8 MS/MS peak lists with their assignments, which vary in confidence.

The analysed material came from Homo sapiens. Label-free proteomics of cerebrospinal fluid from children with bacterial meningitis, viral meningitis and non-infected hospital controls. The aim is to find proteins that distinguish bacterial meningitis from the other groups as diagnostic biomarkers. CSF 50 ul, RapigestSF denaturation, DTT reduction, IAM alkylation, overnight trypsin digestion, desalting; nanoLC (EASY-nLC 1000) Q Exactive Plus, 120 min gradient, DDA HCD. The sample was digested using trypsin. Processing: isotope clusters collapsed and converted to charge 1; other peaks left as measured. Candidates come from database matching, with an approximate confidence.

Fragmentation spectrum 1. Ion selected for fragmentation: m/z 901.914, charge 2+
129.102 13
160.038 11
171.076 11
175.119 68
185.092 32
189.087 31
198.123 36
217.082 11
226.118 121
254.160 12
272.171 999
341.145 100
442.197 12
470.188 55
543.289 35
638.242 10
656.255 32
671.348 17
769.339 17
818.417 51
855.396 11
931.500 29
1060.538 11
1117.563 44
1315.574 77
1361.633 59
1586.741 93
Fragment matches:
175.119 → y1+ +R
272.171 → y2+ +P
543.289 → y5+ +GVD
671.348 → y6+ +Q
818.417 → y7+ +F
931.500 → y8+ +L
1060.538 → y9+ +E
1117.563 → y10+ +G
1361.633 → y12+ +DE
1586.741 → y14+ +PQ
217.082 → b2+ +SE
442.197 → b4+ +PQ
254.160 → y2-H2O+
189.087 → a2+
198.123 → PQ-CO internal
226.118 → PQ internal
341.145 → PQD internal
470.188 → EPQD internal
656.255 → PQDEGE internal
Peptide: SEPQDEGELFQGVDPR - very high

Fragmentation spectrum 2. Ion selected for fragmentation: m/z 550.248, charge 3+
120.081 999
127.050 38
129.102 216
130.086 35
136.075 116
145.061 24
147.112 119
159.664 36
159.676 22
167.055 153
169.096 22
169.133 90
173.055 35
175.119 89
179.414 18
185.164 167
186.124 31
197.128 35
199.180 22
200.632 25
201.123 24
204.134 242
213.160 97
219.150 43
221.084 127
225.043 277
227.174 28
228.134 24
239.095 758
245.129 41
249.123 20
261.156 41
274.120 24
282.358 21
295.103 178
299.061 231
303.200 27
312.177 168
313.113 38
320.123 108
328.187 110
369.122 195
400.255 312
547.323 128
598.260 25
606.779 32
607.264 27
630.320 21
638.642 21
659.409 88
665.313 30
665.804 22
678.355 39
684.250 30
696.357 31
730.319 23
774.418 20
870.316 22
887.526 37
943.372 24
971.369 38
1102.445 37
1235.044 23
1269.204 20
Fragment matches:
147.112 → y1+ +K
204.134 → y2+ +G
303.200 → y3+ +V
400.255 → y4+ +P
200.632 → y4++
547.323 → y5+ +F
678.355 → y6+ +M
665.313 → y12++
173.055 → b2+ +DG
320.123 → b3+ +F
684.250 → b6+ +VQD[+21.9819]
870.316 → b8+ +EG
971.369 → b9+ +T
129.102 → y1-H2O+
130.086 → y1-NH3+
186.124 → y2-H2O+
606.779 → y11-H2O++
607.264 → y11-NH3++
730.319 → y13-NH3++
145.061 → a2+
943.372 → a9+
120.081 → imm. F
Peptide: DGFVQDEGTMFPVGK + a sodium ion in place of a proton (+21.982 Da) (site open) - high

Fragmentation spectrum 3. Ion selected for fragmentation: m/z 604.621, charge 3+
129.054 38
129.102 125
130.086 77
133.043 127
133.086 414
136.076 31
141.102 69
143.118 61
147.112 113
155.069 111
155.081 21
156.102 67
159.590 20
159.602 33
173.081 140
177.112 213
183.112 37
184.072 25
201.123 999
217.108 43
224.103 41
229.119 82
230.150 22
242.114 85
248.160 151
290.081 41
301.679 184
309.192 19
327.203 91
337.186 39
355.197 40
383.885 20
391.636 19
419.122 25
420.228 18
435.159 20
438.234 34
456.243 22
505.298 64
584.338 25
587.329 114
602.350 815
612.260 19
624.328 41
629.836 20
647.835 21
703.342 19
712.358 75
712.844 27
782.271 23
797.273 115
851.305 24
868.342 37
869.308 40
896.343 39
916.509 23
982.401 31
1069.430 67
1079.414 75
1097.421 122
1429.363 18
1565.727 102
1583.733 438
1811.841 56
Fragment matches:
147.112 → y1+ +K
248.160 → y2+ +T
505.298 → y5+ +GSI
602.350 → y6+ +P
301.679 → y6++
916.509 → y9+ +NSL
647.835 → y12++ +E[+21.9819]QV
712.358 → y13++ +E
1583.733 → y14+ +C[+57.0215]
229.119 → b2+ +DI
797.273 → b6+
896.343 → b7+ +V
1097.421 → b9+ +NS
129.102 → y1-H2O+
130.086 → y1-NH3+
230.150 → y2-H2O+
584.338 → y6-H2O+
1565.727 → y14-H2O+
1079.414 → b9-H2O+
201.123 → a2+
868.342 → a7+
1811.841 → precursor+
155.081 → PG internal
224.103 → PGS-H2O internal
242.114 → PGS internal
290.081 → C[+57.0215]E internal
355.197 → SLPG internal
456.243 → PGSIT internal
133.043 → imm. C(cam)
Peptide: DIC[+57.0215]EEQVNSLPGSITK with a sodium ion in place of a proton (+21.982 Da); the site is not settled - high

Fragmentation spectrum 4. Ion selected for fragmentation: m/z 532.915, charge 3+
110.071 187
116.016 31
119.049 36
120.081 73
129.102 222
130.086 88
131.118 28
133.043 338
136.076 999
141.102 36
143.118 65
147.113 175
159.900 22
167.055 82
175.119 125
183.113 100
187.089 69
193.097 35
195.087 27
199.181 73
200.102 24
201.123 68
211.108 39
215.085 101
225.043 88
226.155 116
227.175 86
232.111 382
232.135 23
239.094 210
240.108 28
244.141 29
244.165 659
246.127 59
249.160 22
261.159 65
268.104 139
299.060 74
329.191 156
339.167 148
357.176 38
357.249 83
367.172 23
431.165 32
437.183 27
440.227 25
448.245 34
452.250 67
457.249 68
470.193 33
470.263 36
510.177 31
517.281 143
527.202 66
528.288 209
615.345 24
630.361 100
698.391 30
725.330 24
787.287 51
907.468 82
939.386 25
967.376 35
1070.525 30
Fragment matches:
147.113 → y1+ +K
244.165 → y2+ +P
357.249 → y3+ +L
517.281 → y4+ +C[+57.0215]
630.361 → y5+ +L
907.468 → y8+ +GGY
1070.525 → y9+ +Y
527.202 → b4+
967.376 → b8+
129.102 → y1-H2O+
130.086 → y1-NH3+
226.155 → y2-H2O+
510.177 → b4-NH3+
787.287 → b7-NH3+
133.043 → a1+
232.111 → a2+
240.108 → NH[+15.9949]-CO internal
268.104 → NH[+15.9949] internal
367.172 → VNH[+15.9949] internal
431.165 → NH[+15.9949]Y internal
437.183 → YLC[+57.0215] internal
110.071 → imm. H
136.076 → imm. Y
Peptide: C[+57.0215]VNH[+15.9949]YGGYLC[+57.0215]LPK - moderate

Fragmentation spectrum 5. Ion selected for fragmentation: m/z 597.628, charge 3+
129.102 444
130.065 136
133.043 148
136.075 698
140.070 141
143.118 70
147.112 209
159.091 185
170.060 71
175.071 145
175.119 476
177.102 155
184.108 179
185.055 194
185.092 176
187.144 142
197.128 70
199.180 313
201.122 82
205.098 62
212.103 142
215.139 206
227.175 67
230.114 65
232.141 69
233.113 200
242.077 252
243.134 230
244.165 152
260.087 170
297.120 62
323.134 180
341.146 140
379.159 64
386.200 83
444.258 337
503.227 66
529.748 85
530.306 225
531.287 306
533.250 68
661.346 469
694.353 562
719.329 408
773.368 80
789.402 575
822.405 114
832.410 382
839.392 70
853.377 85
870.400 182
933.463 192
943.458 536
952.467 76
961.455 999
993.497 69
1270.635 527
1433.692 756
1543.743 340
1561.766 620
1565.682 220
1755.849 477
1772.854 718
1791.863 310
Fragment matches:
175.119 → y1+ +R
444.258 → y4+ +PTA
531.287 → y5+ +S
694.353 → y6+ +Y
822.405 → y7+ +Q
529.748 → y9++ +D[+21.9819]V
1270.635 → y11+ +VL
1433.692 → y12+ +Y
1561.766 → y13+ +Q
230.114 → b2+ +QT
870.400 → b7+
1543.743 → y13-H2O+
212.103 → b2-H2O+
341.146 → b3-NH3+
503.227 → b4-H2O+
853.377 → b7-NH3+
379.159 → QYS internal
136.075 → imm. Y
Peptide: QTQYVLDVQYSPTAR plus a sodium ion in place of a proton (+21.982 Da), site not determined - high

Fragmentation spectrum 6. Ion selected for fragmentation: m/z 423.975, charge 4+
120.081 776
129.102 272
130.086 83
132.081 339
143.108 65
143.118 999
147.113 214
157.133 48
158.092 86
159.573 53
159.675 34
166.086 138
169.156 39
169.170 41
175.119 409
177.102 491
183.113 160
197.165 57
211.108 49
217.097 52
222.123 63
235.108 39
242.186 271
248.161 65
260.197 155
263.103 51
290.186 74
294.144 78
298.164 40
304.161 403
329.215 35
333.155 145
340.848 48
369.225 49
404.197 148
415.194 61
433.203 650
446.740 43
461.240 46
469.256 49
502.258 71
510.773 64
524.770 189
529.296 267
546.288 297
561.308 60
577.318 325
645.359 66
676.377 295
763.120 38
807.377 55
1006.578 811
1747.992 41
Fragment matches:
175.119 → y1+ +R
304.161 → y2+ +E
433.203 → y3+ +E
546.288 → y4+ +I
645.359 → y5+ +V
333.155 → b2+ +[+57.0215]-FQ
404.197 → b6++
524.770 → b8++ +LQ
158.092 → y1-NH3+
415.194 → b3-NH3+
177.102 → a1+
120.081 → imm. F
Peptide: [+57.0215]-FQVHTHLQVIEER - moderate

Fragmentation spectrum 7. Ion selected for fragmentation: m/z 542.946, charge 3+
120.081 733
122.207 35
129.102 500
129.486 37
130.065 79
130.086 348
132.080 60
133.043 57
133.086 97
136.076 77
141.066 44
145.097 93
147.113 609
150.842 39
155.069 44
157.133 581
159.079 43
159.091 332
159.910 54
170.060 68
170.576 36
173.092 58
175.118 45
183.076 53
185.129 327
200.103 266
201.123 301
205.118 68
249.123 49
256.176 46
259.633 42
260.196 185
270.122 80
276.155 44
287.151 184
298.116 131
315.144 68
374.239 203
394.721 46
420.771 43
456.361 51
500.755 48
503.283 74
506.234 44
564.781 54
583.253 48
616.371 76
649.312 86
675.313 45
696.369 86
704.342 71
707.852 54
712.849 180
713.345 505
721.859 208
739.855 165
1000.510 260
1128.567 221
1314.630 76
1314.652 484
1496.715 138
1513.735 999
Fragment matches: none made
Peptide: no reliable match

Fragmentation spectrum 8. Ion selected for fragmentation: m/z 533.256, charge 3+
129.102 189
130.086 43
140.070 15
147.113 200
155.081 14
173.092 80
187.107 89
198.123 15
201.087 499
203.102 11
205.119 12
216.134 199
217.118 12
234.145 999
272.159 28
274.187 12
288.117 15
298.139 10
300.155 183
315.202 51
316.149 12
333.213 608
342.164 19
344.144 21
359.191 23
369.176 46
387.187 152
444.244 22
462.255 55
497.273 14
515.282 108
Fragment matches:
274.187 → y2+ +VR
203.102 → a2+
Peptide: ETTENENTKFEVR selected as M+1 - low